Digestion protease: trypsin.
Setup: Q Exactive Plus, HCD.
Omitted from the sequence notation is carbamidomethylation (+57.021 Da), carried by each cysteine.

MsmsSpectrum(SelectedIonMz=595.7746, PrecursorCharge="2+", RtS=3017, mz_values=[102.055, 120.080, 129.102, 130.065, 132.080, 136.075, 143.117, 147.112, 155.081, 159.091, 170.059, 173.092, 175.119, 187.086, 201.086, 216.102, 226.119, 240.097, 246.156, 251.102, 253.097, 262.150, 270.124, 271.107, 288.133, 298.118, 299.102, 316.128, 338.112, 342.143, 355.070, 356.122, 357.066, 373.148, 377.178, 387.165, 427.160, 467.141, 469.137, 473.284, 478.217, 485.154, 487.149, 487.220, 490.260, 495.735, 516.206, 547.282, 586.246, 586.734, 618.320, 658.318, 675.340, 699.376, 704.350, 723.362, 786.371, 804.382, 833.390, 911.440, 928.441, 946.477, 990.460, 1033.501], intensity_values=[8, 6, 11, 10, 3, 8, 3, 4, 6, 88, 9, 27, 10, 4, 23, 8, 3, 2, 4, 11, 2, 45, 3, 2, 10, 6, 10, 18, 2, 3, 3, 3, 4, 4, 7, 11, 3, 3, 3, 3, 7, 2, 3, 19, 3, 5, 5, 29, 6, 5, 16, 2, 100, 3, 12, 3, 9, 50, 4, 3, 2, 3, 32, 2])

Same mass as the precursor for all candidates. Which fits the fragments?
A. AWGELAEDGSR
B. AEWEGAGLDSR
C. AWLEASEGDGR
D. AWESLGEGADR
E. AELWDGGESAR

Choice B (AEWEGAGLDSR).

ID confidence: 99%
Fragment matches: 675.340 y7 | 159.091 imm(W) | 804.382 y8 | 262.150 y2 | 990.460 y9 | 547.282 y5 | 173.092 a2 | 201.086 b2 | 487.220 y9-NH3++ | 316.128 int(EW) | 618.320 y6 | 387.165 b3 | 175.119 y1 | 288.133 int(EW-CO) | 786.371 y8-H2O | 102.055 imm(E) | 377.178 y3 | 298.118 int(EW-H2O) | 495.735 y9++ | 516.206 b4 | 373.148 int(WEG) | 490.260 y4 | 658.318 y7-NH3